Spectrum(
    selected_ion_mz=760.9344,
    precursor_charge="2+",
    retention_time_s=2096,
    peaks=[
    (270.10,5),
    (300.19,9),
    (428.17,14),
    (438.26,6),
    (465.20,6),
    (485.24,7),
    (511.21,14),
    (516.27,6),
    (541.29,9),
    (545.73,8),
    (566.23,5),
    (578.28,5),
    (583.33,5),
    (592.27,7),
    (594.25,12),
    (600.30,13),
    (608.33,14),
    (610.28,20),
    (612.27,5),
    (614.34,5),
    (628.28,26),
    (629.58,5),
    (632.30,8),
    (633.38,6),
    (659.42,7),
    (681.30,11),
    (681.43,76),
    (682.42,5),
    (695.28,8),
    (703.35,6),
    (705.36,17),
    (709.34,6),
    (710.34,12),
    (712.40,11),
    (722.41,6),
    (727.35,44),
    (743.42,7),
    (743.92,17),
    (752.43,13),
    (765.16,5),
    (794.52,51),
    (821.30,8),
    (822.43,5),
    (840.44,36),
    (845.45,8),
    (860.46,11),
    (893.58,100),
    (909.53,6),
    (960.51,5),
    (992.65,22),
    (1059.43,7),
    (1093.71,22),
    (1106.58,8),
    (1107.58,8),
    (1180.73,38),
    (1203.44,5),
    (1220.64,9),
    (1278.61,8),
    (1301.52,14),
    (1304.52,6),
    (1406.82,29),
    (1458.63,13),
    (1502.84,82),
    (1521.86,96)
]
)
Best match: NPESTVVLPLGPLGK (firm)
Calculated mass: 1519.8610 Da
Precursor error: -4.4 ppm
Cleavages seen: 7 of 14
Protein: FAD-binding domain-containing protein (PDIGIT_LOCUS13719, A0A9W4URJ3)
Protein positions: 92-106
Measured neutral mass: 1519.854 Da
Fragment matches: y3-NH3 (300.19), b5-H2O (511.21), a6 (600.30), b6-H2O (610.28), b6 (628.28), y7 (681.43), b7-H2O (709.34), b7-NH3 (710.34), b7 (727.35), precursor-NH3 2+ (752.43), y8 (794.52), b8-H2O (822.43), b8 (840.44), y9 (893.58), y10 (992.65), y11 (1093.71), y12 (1180.73), y14 (1406.82)

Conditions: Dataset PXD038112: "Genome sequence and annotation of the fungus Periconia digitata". The material is from Periconia digitata. Sample details: strain: Y3 (CNCM I-4278); material: mycelium. Digest: trypsin. Instrument: timsTOF Pro.